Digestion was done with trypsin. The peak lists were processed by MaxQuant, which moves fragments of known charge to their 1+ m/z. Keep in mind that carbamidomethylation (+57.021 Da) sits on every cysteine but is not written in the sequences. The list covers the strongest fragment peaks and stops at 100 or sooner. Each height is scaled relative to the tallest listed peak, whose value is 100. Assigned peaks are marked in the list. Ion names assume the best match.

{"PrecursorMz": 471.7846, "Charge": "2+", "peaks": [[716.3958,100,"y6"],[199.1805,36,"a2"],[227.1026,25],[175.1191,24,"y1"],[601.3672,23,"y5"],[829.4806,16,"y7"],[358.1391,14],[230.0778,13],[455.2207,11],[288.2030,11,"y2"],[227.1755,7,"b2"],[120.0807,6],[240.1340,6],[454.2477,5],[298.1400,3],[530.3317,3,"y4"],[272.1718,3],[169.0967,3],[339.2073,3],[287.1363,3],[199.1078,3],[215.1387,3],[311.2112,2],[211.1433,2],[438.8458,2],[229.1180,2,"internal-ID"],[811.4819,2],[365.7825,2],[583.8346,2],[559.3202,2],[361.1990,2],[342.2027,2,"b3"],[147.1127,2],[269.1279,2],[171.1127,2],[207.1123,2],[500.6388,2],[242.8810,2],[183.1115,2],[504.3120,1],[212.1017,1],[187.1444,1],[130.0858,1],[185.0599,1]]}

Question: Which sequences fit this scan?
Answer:
#1 LIDALEIR (confident, 98%)